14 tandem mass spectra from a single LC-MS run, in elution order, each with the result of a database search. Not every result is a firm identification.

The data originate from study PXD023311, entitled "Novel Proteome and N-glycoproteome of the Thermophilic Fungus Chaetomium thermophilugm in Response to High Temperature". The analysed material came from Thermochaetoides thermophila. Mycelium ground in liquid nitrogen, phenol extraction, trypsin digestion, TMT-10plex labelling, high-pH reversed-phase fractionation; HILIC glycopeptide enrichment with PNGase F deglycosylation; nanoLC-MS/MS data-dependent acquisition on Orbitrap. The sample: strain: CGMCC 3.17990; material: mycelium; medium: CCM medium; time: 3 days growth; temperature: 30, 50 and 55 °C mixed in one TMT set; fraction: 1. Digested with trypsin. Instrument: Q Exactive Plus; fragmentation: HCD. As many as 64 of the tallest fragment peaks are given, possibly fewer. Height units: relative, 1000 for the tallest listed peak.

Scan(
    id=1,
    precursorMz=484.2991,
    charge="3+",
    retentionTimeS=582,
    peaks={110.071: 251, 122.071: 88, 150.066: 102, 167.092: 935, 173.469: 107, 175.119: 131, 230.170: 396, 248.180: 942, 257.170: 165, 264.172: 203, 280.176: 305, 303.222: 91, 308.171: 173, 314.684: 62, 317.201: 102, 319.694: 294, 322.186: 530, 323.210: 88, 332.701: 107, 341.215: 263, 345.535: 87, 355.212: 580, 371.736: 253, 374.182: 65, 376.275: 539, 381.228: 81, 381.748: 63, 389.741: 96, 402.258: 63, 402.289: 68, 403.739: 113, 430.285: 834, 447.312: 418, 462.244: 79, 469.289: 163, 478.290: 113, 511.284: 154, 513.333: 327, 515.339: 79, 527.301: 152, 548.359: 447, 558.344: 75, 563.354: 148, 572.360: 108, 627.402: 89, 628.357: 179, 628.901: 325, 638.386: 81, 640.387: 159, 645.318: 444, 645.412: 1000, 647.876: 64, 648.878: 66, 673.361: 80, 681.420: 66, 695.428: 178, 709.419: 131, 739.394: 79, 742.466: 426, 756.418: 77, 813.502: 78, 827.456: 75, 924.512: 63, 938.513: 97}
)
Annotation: Imm-H 110.071, tag ion 230.170, b3++ 319.694, y4++ 323.210, b4++ 355.212, y5++ 371.736, y1 376.275, b5++ 403.739, y2-NH3 430.285, y2 447.312, p-H2O+++ 478.290, y3 548.359, y4-H2O 627.402, b3 638.386, y4 645.412, a4 681.420, b4 709.419, y5 742.466, y6 813.502
Call: [TMT6plex]-H[Carbamidomethyl]LTAPPTAK[TMT6plex] (prob. 70%)

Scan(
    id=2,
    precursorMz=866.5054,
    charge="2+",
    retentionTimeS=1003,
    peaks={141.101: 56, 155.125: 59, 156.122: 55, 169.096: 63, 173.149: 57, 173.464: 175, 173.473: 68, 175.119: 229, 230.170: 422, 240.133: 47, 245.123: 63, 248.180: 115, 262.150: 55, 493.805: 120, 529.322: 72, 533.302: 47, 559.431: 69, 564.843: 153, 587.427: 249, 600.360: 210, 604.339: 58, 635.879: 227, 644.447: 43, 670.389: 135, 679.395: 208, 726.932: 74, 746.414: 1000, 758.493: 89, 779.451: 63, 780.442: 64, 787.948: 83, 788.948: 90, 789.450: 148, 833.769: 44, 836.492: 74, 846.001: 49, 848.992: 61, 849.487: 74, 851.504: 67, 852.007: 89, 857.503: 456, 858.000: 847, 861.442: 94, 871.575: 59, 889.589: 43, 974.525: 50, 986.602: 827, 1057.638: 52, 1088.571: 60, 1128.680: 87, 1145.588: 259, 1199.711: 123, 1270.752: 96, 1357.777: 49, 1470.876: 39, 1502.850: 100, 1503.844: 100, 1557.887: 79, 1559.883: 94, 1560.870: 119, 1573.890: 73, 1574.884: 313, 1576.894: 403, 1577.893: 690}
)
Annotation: y1 175.119, tag ion 230.170, y2-NH3 245.123, y2 262.150, b6++ 529.322, y5 533.302, a1 559.431, b7++ 564.843, b1 587.427, b8++ 600.360, y6 604.339, b9++ 635.879, b2 644.447, b10-H2O++ 670.389, b10++ 679.395, b11-H2O++ 726.932, y8 746.414, b3 758.493, b12++ 779.451, p-H2O++ 857.503, p-NH3++ 858.000, y9 861.442, b4 871.575, y10 974.525, b5 986.602, b6 1057.638, y11 1088.571, b7 1128.680, y12 1145.588, b8 1199.711, b9 1270.752, b10 1357.777, b11 1470.876, b12 1557.887
Call: [TMT6plex]-K[TMT6plex]GNLN[Deamidated]AAAASLSR (prob. 99%)
Molecular formula: C68[13C]8H132N20[15N]2O23
Intensity explained: 65%
Bonds covered: 12 of 12
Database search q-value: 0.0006
Residues whose order the peaks leave open: none

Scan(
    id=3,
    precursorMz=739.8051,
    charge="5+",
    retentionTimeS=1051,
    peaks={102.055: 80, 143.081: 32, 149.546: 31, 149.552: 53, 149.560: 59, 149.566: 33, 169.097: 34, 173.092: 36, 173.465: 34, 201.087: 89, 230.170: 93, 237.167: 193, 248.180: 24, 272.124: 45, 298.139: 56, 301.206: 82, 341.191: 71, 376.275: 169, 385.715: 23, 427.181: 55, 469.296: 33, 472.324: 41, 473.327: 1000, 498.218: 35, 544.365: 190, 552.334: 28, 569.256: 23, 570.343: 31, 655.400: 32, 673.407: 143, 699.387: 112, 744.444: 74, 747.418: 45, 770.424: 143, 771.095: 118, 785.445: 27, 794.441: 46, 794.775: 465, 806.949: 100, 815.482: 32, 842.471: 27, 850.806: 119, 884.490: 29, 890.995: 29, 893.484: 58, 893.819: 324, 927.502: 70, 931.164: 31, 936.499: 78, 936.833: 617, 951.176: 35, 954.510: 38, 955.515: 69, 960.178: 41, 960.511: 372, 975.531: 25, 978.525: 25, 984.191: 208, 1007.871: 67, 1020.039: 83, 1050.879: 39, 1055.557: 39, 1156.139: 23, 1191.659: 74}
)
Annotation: Imm-E 102.055, AA internal 143.081, PA internal 169.097, AT internal 173.092, EA internal 201.087, tag ion 230.170, y2++ 237.167, EAA internal 272.124, EAP internal 298.139, b1 301.206, y1 376.275, PAEE internal 427.181, b3 469.296, y2 473.327, PAEEA internal 498.218, y3 544.365, b4-H2O 552.334, PAEEAA internal 569.256, b4 570.343, y4-H2O 655.400, y4 673.407, b5 699.387, y5 744.444, b15+++ 747.418, b6 770.424, b16+++ 771.095, b17+++ 794.775, y6 815.482, b19+++ 850.806, b20+++ 893.819, b21+++ 936.833, b22+++ 960.511, y22+++ 975.531, b23+++ 984.191, b24+++ 1007.871, b25+++ 1050.879, b16++ 1156.139, b17++ 1191.659
Call: [TMT6plex]-APATEAPAEEAK[TMT6plex]K[TMT6plex]EEAAPAEEAAAEAPK[TMT6plex] with an M+1 precursor (prob. 99%)
Molecular formula: C150[13C]16H269N35[15N]4O54
Intensity explained: 82%
Bonds covered: 17 of 27
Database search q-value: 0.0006
Residues whose order the peaks leave open: P2-A3, P7-E15, P18-A19

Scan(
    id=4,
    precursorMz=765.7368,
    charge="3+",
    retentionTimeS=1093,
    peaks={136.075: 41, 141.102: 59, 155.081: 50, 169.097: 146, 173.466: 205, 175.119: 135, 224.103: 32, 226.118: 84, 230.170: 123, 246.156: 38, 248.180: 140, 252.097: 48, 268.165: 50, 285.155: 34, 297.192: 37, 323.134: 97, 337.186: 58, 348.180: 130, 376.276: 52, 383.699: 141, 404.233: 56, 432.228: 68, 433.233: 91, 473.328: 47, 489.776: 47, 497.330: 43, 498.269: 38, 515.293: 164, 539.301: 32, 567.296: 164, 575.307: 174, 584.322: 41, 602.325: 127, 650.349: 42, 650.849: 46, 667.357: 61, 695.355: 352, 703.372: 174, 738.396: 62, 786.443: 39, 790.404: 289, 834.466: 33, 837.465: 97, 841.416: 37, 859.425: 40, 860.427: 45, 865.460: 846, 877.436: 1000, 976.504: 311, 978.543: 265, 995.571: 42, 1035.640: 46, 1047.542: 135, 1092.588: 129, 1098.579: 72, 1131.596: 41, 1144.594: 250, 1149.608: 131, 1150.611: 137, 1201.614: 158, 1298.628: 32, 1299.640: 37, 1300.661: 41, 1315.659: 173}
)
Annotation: Imm-Y 136.075, PA-CO internal 141.102, GP internal 155.081, PA internal 169.097, y1 175.119, GPA internal 226.118, tag ion 230.170, y2 246.156, PAV internal 268.165, ING internal 285.155, b2 404.233, y5-NH3 498.269, y5 515.293, a3 539.301, b3 567.296, y6 602.325, a4 667.357, b4 695.355, y7 703.372, y8 790.404, a6 837.465, y9-H2O 859.425, y9-H2O iso1 860.427, b6 865.460, y9 877.436, y10 976.504, b7 978.543, y11 1047.542, b8 1092.588, b9-H2O 1131.596, y12 1144.594, b9 1149.608, b9 iso1 1150.611, y13 1201.614, y14-NH3 1298.628, y14-NH3 iso1 1299.640, b11-NH3 1300.661, y14 1315.659
Call: [TMT6plex]-SSYQAVINGPAVSSTSPTAAR with an M+2 precursor (prob. 99%)
Molecular formula: C95[13C]4H162N27[15N]O34
Intensity explained: 77%
Bonds covered: 16 of 20
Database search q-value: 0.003
Residues whose order the peaks leave open: S1-S2, A5-V6, P17-A19

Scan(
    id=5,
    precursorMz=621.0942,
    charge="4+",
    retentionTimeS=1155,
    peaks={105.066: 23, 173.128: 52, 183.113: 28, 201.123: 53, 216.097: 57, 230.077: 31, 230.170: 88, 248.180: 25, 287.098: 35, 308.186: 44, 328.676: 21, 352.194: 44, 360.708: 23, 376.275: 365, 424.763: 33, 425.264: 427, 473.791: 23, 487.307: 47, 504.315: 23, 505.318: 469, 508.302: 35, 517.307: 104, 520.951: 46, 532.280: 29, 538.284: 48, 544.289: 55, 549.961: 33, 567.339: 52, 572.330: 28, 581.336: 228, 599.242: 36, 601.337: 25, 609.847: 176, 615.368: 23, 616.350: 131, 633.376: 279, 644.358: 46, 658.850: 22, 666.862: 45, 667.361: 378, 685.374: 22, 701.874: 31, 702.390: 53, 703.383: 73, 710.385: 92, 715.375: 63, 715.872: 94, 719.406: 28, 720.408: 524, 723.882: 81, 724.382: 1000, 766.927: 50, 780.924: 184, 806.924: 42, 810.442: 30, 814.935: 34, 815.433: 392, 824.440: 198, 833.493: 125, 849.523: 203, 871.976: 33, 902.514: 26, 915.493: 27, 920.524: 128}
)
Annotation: IS-CO internal 173.128, IS-H2O internal 183.113, IS internal 201.123, SQ internal 216.097, N[Deamidated]N internal 230.077, tag ion 230.170, GN[Deamidated]N internal 287.098, y3-H2O++ 308.186, y4-NH3++ 352.194, y4++ 360.708, y1 376.275, b3++ 425.264, b4++ 473.791, y2-H2O 487.307, y2 505.318, b5-H2O++ 508.302, b5++ 517.307, b6-H2O++ 572.330, b6++ 581.336, PSQGN[Deamidated]N internal 599.242, b7-NH3++ 601.337, b7++ 609.847, y3-H2O 615.368, y3 633.376, b8-NH3++ 658.850, b8++ 667.361, y4-NH3 703.383, b9-H2O++ 715.375, b9-NH3++ 715.872, y4 720.408, b9++ 724.382, b10++ 780.924, b11-H2O++ 815.433, b11++ 824.440, y5 833.493, b3 849.523, b12-H2O++ 871.976, y6-H2O 902.514, b13-H2O++ 915.493, y6 920.524
Call: [TMT6plex]-K[TMT6plex]FDPSQGN[Deamidated]NISLSQEK[TMT6plex] with an M+1 precursor (prob. 80%) or [TMT6plex]-K[TMT6plex]FDPSQGNN[Deamidated]ISLSQEK[TMT6plex] with an M+1 precursor (prob. 10%)

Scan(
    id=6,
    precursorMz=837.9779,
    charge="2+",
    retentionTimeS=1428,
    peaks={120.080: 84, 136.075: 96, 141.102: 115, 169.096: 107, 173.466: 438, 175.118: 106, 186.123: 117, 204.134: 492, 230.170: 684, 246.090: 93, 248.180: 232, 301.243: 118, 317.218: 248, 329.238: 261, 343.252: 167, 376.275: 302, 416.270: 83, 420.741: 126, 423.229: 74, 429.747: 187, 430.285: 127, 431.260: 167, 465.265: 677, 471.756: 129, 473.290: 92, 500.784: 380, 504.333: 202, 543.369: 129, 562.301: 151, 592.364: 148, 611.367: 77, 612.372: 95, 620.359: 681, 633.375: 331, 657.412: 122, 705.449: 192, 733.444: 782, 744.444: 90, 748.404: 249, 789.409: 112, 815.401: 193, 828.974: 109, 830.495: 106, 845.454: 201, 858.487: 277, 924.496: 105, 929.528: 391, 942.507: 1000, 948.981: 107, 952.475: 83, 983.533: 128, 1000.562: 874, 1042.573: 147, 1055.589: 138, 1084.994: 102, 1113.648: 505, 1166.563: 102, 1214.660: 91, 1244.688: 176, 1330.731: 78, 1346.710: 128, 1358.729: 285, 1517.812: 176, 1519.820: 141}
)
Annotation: Imm-F 120.080, tag ion 230.170, a1 301.243, b1 329.238, y1 376.275, b2 416.270, y6++ 423.229, y2-NH3 430.285, y7++ 471.756, b3 473.290, y3 504.333, a4 592.364, b4 620.359, y4 633.375, a5 705.449, b5 733.444, y5 748.404, p-H2O++ 828.974, b6 830.495, y6 845.454, y7-H2O 924.496, y7 942.507, b8 1042.573, y8 1055.589, y11 1346.710
Call: [TMT6plex]-VSGFLPPN[Deamidated]EGAK[TMT6plex] (prob. 99%)
Molecular formula: C71[13C]8H125N15[15N]2O22
Intensity explained: 44%
Bonds covered: 10 of 11
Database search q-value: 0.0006
Residues whose order the peaks leave open: G10-A11

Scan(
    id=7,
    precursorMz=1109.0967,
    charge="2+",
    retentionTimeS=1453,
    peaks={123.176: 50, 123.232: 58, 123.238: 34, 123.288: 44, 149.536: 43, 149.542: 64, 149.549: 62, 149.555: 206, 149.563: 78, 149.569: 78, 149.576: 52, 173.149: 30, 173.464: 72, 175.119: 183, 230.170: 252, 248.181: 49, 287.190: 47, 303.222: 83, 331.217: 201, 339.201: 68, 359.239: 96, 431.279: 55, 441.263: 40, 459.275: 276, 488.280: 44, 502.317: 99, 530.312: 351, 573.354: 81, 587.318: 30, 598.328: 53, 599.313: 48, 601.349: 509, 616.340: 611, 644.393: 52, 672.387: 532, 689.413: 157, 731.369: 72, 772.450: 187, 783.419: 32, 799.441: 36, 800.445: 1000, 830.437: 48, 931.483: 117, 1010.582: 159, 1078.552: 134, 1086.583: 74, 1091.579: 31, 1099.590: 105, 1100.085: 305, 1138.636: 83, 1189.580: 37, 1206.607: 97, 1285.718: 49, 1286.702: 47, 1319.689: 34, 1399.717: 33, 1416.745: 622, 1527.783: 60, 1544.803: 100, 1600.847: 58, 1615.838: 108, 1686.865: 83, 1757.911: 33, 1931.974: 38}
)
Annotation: y1 175.119, tag ion 230.170, a1 303.222, b1 331.217, QPI internal 339.201, y3 359.239, a2 431.279, b2-H2O 441.263, b2 459.275, y4 488.280, a3 502.317, b3 530.312, a4 573.354, PIQFT internal 587.318, y5-H2O 598.328, y5-NH3 599.313, b4 601.349, y5 616.340, a5 644.393, b5 672.387, y6 731.369, a6 772.450, b6-NH3 783.419, b6 800.445, y7 830.437, y8 931.483, b8 1010.582, y9 1078.552, p-H2O++ 1099.590, p-NH3++ 1100.085, b9 1138.636, y10-NH3 1189.580, y10 1206.607, b10 1285.718, y11 1319.689, y12-NH3 1399.717, y12 1416.745, y13-NH3 1527.783, y13 1544.803, b13 1600.847, y14 1615.838, y15 1686.865, y16 1757.911
Call: [TMT6plex]-TQAAAQPIQFTVDQEALR with an M+1 precursor (prob. 99%)
Molecular formula: C94[13C]4H159N26[15N]O31
Intensity explained: 84%
Bonds covered: 16 of 17
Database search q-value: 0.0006
Residues whose order the peaks leave open: A16-L17

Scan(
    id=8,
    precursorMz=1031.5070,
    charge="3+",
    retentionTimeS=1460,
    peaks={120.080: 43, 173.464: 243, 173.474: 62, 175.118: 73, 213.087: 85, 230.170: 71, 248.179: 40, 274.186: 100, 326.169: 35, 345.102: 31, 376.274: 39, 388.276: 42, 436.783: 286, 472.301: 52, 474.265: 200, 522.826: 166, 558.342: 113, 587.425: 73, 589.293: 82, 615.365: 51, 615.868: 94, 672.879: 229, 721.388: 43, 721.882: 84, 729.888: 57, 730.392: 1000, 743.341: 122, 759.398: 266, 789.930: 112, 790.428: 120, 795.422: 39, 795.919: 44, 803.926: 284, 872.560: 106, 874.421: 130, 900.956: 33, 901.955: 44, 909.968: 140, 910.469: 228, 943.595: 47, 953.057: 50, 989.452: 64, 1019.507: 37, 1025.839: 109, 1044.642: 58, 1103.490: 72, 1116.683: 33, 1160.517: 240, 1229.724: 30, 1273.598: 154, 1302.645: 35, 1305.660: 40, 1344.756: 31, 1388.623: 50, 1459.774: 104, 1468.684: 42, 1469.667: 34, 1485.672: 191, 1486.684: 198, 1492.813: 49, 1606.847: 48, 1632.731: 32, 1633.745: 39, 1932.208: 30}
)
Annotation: Imm-F 120.080, y1 175.118, PD internal 213.087, tag ion 230.170, y2 274.186, PDL internal 326.169, NDD internal 345.102, b4++ 436.783, b5++ 472.301, y4 474.265, b6++ 522.826, b7++ 558.342, b1 587.425, y5 589.293, b8++ 615.365, b8++ iso1 615.868, b9++ 672.879, b10-H2O++ 721.388, b10-NH3++ 721.882, b10++ 730.392, y14++ 743.341, y7 759.398, b11++ 803.926, b4 872.560, y8 874.421, b13-H2O++ 900.956, b13++ 909.968, b13++ iso1 910.469, b5 943.595, y9 989.452, b6 1044.642, y10 1103.490, y11 1160.517, b8 1229.724, y12 1273.598, b9 1344.756, y13 1388.623, b10 1459.774, y14 1485.672, y14 iso1 1486.684, b11 1606.847, y15 1632.731, y15 iso1 1633.745
Call: [TMT6plex]-K[TMT6plex]IGDATANDDFPDLGNDDGIDAEVR with an M+1 precursor (prob. 99%)
Molecular formula: C125[13C]8H209N33[15N]2O49
Intensity explained: 81%
Bonds covered: 20 of 24
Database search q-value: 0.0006
Residues whose order the peaks leave open: I2-D4, G19-I20, A22-E23

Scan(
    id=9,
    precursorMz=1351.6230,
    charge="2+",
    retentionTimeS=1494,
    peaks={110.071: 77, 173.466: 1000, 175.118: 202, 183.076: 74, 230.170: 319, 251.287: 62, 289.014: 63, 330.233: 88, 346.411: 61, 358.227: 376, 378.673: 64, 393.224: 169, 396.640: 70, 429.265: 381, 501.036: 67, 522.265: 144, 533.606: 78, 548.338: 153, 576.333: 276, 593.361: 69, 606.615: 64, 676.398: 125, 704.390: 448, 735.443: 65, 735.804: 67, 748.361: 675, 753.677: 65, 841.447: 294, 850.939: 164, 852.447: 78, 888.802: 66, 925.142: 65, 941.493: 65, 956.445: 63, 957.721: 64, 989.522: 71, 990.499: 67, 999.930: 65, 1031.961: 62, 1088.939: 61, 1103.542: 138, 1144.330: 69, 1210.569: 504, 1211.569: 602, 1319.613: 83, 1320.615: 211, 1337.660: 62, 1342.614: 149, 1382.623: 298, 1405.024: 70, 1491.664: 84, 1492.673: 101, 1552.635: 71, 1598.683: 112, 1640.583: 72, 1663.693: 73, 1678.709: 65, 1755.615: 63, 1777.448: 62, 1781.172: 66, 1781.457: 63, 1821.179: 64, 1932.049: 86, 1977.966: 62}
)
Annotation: Imm-H 110.071, y1 175.118, tag ion 230.170, a1 330.233, b1 358.227, y3 393.224, b2 429.265, y4 522.265, a3 548.338, b3 576.333, a4 676.398, b4 704.390, y6 748.361, b5 841.447, b7 1103.542, y10 1210.569, y10 iso1 1211.569, b9 1319.613, b9 iso1 1320.615, p-NH3++ 1342.614, y12 1382.623, b11 1491.664, b11 iso1 1492.673, y14 1598.683
Call: [TMT6plex]-QAFQHFDTDGDGYIEPEEFAR with an M+1 precursor (prob. 99%)
Molecular formula: C118[13C]4H170N29[15N]O40
Intensity explained: 62%
Bonds covered: 12 of 20
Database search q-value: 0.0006
Residues whose order the peaks leave open: F6-D7, T8-D9, G10-D11, G12-E15, P16-E17, F19-A20

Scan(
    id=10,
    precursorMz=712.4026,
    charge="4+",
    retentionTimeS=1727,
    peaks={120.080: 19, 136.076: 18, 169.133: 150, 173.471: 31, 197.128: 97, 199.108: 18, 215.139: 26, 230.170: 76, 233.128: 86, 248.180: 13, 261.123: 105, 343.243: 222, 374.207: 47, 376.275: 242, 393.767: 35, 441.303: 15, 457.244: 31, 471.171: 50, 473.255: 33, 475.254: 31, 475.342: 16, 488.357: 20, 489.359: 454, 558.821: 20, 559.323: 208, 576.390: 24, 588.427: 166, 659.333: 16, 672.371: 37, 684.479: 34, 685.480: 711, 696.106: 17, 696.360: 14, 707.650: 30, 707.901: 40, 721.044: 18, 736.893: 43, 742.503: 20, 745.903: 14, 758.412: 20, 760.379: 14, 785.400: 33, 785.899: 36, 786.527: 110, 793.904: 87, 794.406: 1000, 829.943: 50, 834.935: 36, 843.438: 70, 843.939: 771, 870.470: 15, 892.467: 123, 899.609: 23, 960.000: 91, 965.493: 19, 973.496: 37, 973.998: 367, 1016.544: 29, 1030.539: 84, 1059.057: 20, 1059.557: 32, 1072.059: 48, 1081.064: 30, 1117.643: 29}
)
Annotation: Imm-Y 136.076, VP-CO internal 169.133, VP internal 197.128, TP internal 199.108, LT internal 215.139, tag ion 230.170, PY-CO internal 233.128, PY internal 261.123, y4++ 343.243, PYL internal 374.207, y1 376.275, y5++ 393.767, y6-H2O++ 441.303, PEED internal 471.171, b2 473.255, PYLT internal 475.254, y2 489.359, b5++ 559.323, y3 588.427, b3 659.333, b7++ 672.371, y4 685.480, p-H2O++++ 707.650, p-NH3++++ 707.901, b8++ 736.893, b4 760.379, b9-H2O++ 785.400, b9-NH3++ 785.899, y5 786.527, b9++ 794.406, b10-H2O++ 834.935, b10++ 843.939, b11++ 892.467, y6 899.609, b12++ 973.998, b13++ 1030.539, b14-H2O++ 1072.059, b14++ 1081.064, b5 1117.643
Call: [TMT6plex]-NEWTK[TMT6plex]PEEDVPYLTPVLK[TMT6plex] with an M+1 precursor (prob. 99%)
Molecular formula: C124[13C]12H212N25[15N]3O37
Intensity explained: 88%
Bonds covered: 15 of 17
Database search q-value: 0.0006
Residues whose order the peaks leave open: N1-E2, P6-E7

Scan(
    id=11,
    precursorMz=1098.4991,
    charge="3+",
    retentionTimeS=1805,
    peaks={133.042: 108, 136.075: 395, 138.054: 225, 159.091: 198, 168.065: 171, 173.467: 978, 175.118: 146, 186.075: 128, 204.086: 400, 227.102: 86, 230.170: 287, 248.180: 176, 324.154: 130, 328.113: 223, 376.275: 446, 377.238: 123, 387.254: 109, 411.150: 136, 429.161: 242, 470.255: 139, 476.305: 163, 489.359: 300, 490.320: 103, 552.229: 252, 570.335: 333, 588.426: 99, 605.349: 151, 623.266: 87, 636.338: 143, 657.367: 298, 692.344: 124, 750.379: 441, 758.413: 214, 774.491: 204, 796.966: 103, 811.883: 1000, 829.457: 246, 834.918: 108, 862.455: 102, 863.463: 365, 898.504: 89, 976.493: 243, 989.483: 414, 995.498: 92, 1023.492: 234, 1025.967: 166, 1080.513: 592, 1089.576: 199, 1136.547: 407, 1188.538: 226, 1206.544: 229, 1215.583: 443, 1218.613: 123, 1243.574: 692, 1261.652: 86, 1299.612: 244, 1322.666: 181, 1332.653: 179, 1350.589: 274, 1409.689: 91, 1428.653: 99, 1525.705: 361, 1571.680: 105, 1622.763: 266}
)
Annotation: Imm-C(cam) 133.042, Imm-Y 136.075, y1 175.118, PE internal 227.102, tag ion 230.170, PPE internal 324.154, PN[Deamidated]D internal 328.113, b1 377.238, PN[Deamidated]DT internal 429.161, b2 476.305, y5 570.335, PN[Deamidated]DTPP internal 623.266, b3 636.338, y6 657.367, b4 750.379, y7 758.413, y14++ 811.883, y8 829.457, b5 863.463, y9 989.483, a6 995.498, b6 1023.492, y18++ 1025.967, b7 1080.513, y10 1136.547, a8 1215.583, b8 1243.574, y11 1299.612, y12 1428.653, y13 1525.705, y14 1622.763
Call: [TMT6plex]-FVC[Carbamidomethyl]NLC[Carbamidomethyl]GYPN[Deamidated]DTPPEYFC[Carbamidomethyl]ATSPQGIR (prob. 85%)
Molecular formula: C142[13C]4H214N35[15N]O45S3
Intensity explained: 58%
Bonds covered: 19 of 25
Residues whose order the peaks leave open: P9-T12, P22-I25

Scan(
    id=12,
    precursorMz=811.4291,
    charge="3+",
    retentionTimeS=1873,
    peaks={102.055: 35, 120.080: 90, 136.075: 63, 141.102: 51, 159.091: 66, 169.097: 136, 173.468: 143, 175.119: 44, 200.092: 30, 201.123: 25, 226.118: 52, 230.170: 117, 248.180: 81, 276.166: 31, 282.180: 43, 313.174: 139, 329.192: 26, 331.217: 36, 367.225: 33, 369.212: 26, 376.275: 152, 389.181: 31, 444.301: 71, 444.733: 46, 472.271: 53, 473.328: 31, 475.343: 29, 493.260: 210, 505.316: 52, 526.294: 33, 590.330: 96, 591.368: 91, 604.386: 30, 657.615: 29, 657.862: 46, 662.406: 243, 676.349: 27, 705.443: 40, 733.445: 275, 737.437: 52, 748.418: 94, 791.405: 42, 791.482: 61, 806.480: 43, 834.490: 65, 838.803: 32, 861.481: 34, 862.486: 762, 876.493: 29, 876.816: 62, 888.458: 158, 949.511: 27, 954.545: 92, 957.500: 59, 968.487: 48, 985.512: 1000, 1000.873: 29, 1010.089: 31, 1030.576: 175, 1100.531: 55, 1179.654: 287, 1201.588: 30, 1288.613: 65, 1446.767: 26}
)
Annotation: Imm-E 102.055, Imm-F 120.080, PA-CO internal 141.102, PA internal 169.097, y1 175.119, LS internal 201.123, tag ion 230.170, y2 276.166, PAL internal 282.180, b1 331.217, PALS internal 369.212, b2 444.301, y7++ 444.733, y8++ 493.260, b3 591.368, b4 662.406, b5 733.445, y6 791.405, a6 834.490, b6 862.486, y7 888.458, y8-NH3 968.487, y8 985.512, b8 1030.576, y9 1100.531, y10 1201.588, y11 1288.613, b12 1446.767
Call: [TMT6plex]-TIFAAEPALSTDPPC[Carbamidomethyl]ELLTR with an M+1 precursor (prob. 99%)
Molecular formula: C105[13C]4H176N25[15N]O34S
Intensity explained: 64%
Bonds covered: 15 of 19
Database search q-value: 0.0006
Residues whose order the peaks leave open: P7-A8, C15-L18

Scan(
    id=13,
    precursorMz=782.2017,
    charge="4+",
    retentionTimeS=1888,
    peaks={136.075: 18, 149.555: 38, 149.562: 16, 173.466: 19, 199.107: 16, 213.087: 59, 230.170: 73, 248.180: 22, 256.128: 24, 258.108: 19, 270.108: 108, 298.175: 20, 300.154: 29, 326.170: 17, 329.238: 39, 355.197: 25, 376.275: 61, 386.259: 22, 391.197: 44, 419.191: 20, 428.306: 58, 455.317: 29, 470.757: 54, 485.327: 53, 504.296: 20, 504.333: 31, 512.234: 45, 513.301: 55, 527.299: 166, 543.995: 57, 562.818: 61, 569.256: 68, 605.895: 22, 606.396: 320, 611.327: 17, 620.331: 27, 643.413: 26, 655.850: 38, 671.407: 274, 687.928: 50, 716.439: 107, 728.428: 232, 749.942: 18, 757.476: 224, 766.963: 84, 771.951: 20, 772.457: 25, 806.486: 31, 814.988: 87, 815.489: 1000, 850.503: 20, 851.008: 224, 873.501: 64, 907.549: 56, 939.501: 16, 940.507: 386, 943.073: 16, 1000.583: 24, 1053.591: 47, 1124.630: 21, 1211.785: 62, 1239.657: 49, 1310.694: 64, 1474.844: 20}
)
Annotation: Imm-Y 136.075, PT internal 199.107, PD internal 213.087, tag ion 230.170, PTG internal 256.128, ADA internal 258.108, GPD internal 270.108, DIA internal 300.154, PDI internal 326.170, b1 329.238, y1 376.275, PTGY internal 419.191, b2 428.306, PK[TMT6plex] internal 455.317, b3 485.327, y2 504.333, PDIAD internal 512.234, y11+++ 543.995, y7++ 606.396, a4 643.413, b4 671.407, y8++ 687.928, y9++ 716.439, b5 728.428, y5 757.476, y10++ 766.963, y11-H2O++ 806.486, y11++ 815.489, y12++ 851.008, PTGYPK[TMT6plex] internal 873.501, y13++ 907.549, b7 940.507, y14++ 943.073, y15++ 1000.583, b8 1053.591, b9 1124.630, y7 1211.785, b10 1239.657, b11 1310.694
Call: [TMT6plex]-VVGWGPDIADALAPTGYPK[TMT6plex]PGVQK[TMT6plex] with an M+2 precursor (prob. 99%)
Molecular formula: C137[13C]12H234N31[15N]3O38
Intensity explained: 81%
Bonds covered: 19 of 23
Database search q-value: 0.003
Residues whose order the peaks leave open: P6-D7, P18-K19, P20-V22

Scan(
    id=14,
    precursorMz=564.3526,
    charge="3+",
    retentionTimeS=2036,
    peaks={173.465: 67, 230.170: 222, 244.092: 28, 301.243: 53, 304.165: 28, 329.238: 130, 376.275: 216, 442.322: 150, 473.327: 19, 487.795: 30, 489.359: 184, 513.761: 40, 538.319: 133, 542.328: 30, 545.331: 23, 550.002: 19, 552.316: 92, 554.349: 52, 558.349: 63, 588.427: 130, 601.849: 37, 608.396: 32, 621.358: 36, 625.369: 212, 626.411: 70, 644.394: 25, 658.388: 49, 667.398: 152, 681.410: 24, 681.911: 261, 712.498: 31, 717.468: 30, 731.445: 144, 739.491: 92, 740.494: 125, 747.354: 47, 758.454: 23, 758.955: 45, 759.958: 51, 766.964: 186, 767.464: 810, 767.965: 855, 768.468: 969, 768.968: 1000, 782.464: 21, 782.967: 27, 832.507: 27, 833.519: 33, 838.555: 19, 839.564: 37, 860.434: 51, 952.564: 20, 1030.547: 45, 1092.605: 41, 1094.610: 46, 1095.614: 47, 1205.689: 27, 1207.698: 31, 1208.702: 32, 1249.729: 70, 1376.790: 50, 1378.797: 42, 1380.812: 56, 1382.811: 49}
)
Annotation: tag ion 230.170, a1 301.243, b1 329.238, y1 376.275, b2 442.322, y2 489.359, p-H2O+++ 558.349, y3 588.427, b4-H2O 608.396, y9++ 625.369, b4 626.411, y10++ 681.911, b5 739.491, b6 838.555, y6 952.564, y9 1249.729
Call: [TMT6plex]-VLPSIVNEVLK[TMT6plex] with a sodium ion in place of a proton (+21.982 Da) (unlocalised) (prob. 90%)